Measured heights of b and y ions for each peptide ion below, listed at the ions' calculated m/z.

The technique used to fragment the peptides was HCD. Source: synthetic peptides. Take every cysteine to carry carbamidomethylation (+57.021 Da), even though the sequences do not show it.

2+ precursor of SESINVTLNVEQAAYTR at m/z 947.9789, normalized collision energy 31
(175.119, 28) = y1 | (217.082, 46) = b2 | (276.167, 21) = y2 | (304.114, 32) = b3
(417.198, 8) = b4 | (439.230, 29) = y3 | (469.241, 9) = y8^2 | (510.267, 14) = y4
(526.262, 4) = y9^2 | (531.241, 8) = b5 | (581.304, 13) = y5 | (630.309, 22) = b6
(709.363, 17) = y6 | (739.884, 5) = y13^2 | (838.405, 34) = y7 | (844.441, 1) = b8
(937.474, 22) = y8 | (958.484, 2) = b9 | (1051.517, 69) = y9 | (1164.601, 54) = y10
(1265.648, 100) = y11 | (1364.717, 17) = y12 | (1478.760, 41) = y13 | (1591.844, 3) = y14
(1678.876, 2) = y15

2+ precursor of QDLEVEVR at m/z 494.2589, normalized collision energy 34
(175.119, 74) = y1 | (244.093, 18) = b2 | (274.187, 83) = y2 | (357.177, 8) = b3
(403.230, 57) = y3 | (502.298, 100) = y4 | (631.341, 93) = y5 | (744.425, 73) = y6
(859.452, 38) = y7

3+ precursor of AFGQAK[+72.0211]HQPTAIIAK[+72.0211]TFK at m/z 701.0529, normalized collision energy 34
(147.113, 21) = y1 | (219.113, 53) = b2 | (276.134, 10) = b3 | (294.181, 20) = y2
(298.176, 2) = y4^2 | (338.177, 14) = b6^2 | (390.237, 4) = y6^2 | (395.229, 37) = y3
(404.193, 7) = b4 | (406.706, 2) = b7^2 | (446.779, 2) = y7^2 | (470.735, 5) = b8^2
(475.230, 5) = b5 | (519.262, 2) = b9^2 | (569.786, 7) = b10^2 | (581.348, 3) = y10^2
(595.345, 31) = y4 | (605.304, 6) = b11^2 | (661.846, 1) = b12^2 | (666.382, 75) = y5
(675.346, 4) = b6 | (713.906, 13) = y12^2 | (779.466, 90) = y6 | (812.405, 10) = b7
(813.964, 8) = y13^2 | (849.483, 13) = y14^2 | (892.550, 44) = y7 | (940.464, 26) = b8
(942.023, 48) = y16^2 | (963.587, 48) = y8 | (1015.557, 5) = y17^2 | (1064.635, 15) = y9
(1138.564, 4) = b10 | (1161.688, 100) = y10 | (1209.601, 10) = b11 | (1289.746, 19) = y11
(1322.685, 5) = b12 | (1426.805, 13) = y12